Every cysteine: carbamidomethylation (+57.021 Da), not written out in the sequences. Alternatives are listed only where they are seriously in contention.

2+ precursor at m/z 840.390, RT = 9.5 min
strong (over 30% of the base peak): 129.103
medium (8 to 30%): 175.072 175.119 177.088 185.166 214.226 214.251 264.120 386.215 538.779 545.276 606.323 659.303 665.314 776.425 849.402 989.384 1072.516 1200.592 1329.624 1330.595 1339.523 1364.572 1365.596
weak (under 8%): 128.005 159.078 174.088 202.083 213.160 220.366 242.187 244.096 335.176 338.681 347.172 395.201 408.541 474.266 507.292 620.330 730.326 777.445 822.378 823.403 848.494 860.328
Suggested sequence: VLKPDGSSSSGGQESSSA [90%]
Modifications: none | Monoisotopic mass: 1678.7646 Da | Intensity explained: 25% | Cleavages seen: 7 of 17 | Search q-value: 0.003 | Measured neutral mass: 1678.765 Da | Stretches of unproven order: V1-L2, P4-G12, S17-A18
Ions assigned:
- y2, 177.088
- a2, 185.166
- y15, 1339.523
- b13, 1200.592
- b14, 1329.624
- b12, 1072.516
- b14^2, 665.314
- y3, 264.120
- internal SGG, 202.083
- b2, 213.160
- y2-18, 159.078

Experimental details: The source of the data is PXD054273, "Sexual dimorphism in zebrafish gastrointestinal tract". Source species: Danio rerio. Sample conditions: material: gastrointestinal tract. Proteins were proteolysed with trypsin. The mass spectrometer used was Q Exactive HF, with HCD as the fragmentation method.